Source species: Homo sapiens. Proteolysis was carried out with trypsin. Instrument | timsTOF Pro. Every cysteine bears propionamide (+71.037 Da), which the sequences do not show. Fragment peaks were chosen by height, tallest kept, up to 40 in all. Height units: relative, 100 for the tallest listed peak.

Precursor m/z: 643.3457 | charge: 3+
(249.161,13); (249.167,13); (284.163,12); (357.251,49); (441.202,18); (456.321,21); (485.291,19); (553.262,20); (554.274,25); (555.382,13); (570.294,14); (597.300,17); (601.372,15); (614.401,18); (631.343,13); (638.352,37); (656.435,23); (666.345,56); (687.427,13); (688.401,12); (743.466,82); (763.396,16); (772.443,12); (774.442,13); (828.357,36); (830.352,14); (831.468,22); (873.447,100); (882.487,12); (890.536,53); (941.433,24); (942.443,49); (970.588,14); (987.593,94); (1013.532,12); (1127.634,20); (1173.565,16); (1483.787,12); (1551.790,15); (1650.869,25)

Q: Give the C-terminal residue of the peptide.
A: Residue: lysine (K).

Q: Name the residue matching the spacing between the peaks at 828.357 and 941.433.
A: The peaks are 113.076 apart, matching leucine or isoleucine (L/I) with residue mass 113.084.

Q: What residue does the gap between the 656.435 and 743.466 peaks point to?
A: Gap: 87.031 | Match: serine (S) | Residue mass: 87.032

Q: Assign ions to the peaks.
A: y3 (357.251); y4 (456.321); y5 (555.382); y6 (656.435); y7 (743.466); y8 (890.536); y9 (987.593); b7 (828.357); b8 (941.433); y9-18^2 (485.291); internal PDDL (441.202); internal PKPDD (553.262); internal PFSTVV (631.343); internal PKPDDL (666.345)

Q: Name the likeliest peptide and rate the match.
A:
1) TCPKPDDLPFSTVVPLK (very high, 99%)

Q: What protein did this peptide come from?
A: Beta-2-glycoprotein 1 (APOH, P02749), residues 22 to 38.

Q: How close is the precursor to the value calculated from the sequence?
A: A theoretical m/z of 643.3448 puts the error at +1.4 ppm.

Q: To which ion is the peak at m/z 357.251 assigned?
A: Peak at m/z 357.251, assigned y3: the last 3 residues (PLK), charge 1+.